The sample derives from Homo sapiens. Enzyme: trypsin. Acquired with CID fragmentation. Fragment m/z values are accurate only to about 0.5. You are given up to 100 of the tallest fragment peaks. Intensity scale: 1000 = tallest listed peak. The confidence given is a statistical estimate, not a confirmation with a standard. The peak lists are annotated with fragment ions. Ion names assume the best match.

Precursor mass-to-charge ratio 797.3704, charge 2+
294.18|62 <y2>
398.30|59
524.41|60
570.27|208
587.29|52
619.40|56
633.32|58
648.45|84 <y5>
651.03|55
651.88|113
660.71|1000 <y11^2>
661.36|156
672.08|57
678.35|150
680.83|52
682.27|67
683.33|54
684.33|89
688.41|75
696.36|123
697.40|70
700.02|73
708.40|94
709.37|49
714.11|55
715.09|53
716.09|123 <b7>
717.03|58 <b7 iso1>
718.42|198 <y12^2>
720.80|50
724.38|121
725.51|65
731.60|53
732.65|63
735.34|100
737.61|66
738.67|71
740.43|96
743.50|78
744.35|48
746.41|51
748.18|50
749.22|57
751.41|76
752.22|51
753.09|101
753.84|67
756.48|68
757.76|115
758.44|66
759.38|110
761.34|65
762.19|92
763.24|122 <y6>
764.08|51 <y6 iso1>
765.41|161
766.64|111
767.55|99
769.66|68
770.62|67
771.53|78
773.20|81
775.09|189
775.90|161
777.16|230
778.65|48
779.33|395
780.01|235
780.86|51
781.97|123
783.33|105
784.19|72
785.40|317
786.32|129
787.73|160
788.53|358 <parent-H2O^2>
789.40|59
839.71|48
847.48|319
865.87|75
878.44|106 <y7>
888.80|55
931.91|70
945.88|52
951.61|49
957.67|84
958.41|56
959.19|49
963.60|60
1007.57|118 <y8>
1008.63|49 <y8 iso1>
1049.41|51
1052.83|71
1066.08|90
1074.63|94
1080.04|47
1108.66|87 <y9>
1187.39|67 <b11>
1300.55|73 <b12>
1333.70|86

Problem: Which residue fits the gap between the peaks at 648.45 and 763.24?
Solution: The match is aspartate (D): gap 114.79, residue mass 115.03.

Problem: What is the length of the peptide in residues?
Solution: The peptide is 14 residues long.

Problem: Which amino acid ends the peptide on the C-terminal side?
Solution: Lysine, symbol K.

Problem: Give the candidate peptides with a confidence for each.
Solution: ASDPDTEDDQIIFK
Confidence: firm

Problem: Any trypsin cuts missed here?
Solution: No site was missed.

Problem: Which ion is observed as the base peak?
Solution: The ion observed at m/z 660.71 is y11^2. It represents the last 11 residues (PDTEDDQIIFK), charge 2+.

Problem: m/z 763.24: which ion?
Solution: Peak at m/z 763.24, assigned y6: the last 6 residues (DQIIFK), charge 1+.